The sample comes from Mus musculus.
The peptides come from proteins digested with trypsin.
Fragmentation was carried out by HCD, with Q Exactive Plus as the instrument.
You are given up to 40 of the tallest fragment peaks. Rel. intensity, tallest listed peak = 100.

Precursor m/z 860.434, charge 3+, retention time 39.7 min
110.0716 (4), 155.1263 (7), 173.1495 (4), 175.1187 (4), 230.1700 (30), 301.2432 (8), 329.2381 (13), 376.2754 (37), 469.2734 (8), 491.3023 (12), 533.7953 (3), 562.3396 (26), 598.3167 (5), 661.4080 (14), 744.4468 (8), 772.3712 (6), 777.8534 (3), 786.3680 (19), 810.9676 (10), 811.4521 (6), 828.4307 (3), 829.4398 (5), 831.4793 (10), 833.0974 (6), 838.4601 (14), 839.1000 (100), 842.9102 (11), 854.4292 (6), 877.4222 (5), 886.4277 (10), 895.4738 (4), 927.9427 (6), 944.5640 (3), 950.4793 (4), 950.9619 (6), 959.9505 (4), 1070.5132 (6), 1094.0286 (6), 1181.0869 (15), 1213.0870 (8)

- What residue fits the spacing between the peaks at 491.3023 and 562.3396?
  The gap amounts to 71.0373; the matching residue is alanine (A) at residue mass 71.0371.

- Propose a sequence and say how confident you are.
  (tmt)-VHTVRDEEC(cam)SELSM(ox)VADK(tmt)
Match confidence: high, 99%

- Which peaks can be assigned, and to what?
  y1 376.2754
y2 491.3023
y3 562.3396
y4 661.4080
y6 895.4738
b1 329.2381
b6++ 469.2734
b7++ 533.7953
b8++ 598.3167
b11++ 786.3680
b12++ 842.9102
b13++ 886.4277
b14++ 959.9505
y5-CH4SO 744.4468
y6-CH4SO 831.4793
y7-CH4SO 944.5640
b11-NH3++ 777.8534
b13-H2O++ 877.4222
a1 301.2432
prec-CH4SO+++ 839.1000
prec-H2O+++ 854.4292
imm. H 110.0716
whole tag 230.1700

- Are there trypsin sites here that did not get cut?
  The chain stayed uncut after R5, which makes 1.